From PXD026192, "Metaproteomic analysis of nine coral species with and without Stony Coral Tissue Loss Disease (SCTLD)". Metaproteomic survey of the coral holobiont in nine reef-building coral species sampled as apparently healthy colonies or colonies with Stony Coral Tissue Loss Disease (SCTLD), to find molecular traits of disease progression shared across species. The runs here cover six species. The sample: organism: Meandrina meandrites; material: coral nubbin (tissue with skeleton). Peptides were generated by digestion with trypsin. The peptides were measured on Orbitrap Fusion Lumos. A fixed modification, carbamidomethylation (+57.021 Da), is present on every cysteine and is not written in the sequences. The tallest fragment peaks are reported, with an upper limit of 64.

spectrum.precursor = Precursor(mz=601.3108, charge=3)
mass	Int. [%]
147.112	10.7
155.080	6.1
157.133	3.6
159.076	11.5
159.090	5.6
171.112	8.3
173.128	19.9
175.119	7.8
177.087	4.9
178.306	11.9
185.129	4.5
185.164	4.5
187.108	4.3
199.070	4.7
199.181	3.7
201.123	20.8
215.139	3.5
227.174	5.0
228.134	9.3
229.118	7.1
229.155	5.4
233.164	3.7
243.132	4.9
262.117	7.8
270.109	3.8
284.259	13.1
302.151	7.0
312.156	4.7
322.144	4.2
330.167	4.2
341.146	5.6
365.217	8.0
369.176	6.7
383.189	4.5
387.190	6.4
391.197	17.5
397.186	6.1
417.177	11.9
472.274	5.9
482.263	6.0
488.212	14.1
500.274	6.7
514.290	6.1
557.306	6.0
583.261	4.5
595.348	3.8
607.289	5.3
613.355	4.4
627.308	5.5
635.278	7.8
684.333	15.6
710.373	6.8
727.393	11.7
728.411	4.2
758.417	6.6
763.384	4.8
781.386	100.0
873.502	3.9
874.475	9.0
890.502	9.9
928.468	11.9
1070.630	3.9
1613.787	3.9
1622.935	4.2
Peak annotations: 147.11: y1, 155.08: internal PG, 171.11: b2, 173.13: internal SI-28, 199.18: internal IL-28, 201.12: internal SI, 227.17: internal IL, 228.13: internal LN, 262.12: internal NF, 302.15: internal FPG, 312.16: internal ESI-18, 330.17: internal ESI, 365.22: y3, 369.18: b4-18, 387.19: b4, 391.20: y7^2, 417.18: internal PGFD, 472.27: a5, 482.26: b5-18, 488.21: internal PGFDA, 500.27: b5, 595.35: b6-18, 613.36: b6, 627.31: y5, 635.28: internal PGFDAF, 684.33: y6, 710.37: b7-17, 727.39: b7, 781.39: y7, 1613.79: y14-18
Proposed peptide: VAESILNFFPGFDAFK [0.99]
Modified residues: none
Mass error: +1.1 ppm
Share of listed intensity explained: 63%
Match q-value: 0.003
Observed mass: 1800.911 Da
Stretches of unproven order: V1-A2, E3-S4, F12-D13, A14-F15